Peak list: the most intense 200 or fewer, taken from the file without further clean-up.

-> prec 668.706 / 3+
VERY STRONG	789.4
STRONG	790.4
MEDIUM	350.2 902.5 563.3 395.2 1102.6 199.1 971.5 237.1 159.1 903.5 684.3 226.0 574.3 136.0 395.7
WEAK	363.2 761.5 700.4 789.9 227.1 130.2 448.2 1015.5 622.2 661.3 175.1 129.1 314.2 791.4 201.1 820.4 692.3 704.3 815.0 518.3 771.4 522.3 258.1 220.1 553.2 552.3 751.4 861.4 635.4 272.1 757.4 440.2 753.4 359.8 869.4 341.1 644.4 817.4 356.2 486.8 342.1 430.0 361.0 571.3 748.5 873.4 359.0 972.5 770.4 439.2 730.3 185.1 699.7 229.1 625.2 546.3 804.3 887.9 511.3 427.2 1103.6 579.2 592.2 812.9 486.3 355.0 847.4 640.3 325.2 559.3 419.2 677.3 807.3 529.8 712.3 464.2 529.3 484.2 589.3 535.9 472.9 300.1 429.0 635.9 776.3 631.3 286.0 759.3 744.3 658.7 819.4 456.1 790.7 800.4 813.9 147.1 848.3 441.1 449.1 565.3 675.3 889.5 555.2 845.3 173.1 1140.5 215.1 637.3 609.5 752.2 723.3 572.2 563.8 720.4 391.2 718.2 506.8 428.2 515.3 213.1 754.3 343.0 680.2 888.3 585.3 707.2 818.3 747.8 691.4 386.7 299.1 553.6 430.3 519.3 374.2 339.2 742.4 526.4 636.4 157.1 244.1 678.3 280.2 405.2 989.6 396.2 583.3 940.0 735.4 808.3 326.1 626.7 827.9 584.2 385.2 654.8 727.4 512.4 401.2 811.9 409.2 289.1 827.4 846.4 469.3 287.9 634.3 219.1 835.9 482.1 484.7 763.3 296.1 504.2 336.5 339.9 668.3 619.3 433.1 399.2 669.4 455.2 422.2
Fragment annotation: 147.1 y1 | 363.2 y3 | 563.3 y5 | 1015.5 y9 | 237.1 b2 | 350.2 b3 | 989.6 b9 | 129.1 y1-H2O | 971.5 b9-H2O | 395.2 b7^2+ or y7^2+ | 789.4 y7 or b7 | 902.5 y8 or b8 | 1102.6 b10 or y10
Potential peptides:
1. VHIPVENISILPESLSEK, 99%
Elemental formula: C90H150N22O29
Calculated mass: 2003.0939 Da
Matched intensity: 20%
Protein match: Spermidine/putrescine import ATP-binding protein PotA (potA, Q110T3)
Protein's organism: Trichodesmium erythraeum

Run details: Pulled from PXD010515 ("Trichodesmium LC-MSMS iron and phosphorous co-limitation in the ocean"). In terms of species, the sample is from Trichodesmium erythraeum IMS101. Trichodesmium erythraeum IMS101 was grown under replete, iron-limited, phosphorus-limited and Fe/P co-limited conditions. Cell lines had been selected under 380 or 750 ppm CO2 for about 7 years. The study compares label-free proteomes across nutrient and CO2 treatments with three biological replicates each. Sample details: strain: IMS101. The protein sample was treated with trypsin for digestion. Spectra from Orbitrap Fusion. Fragment m/z values are accurate only to about 0.5.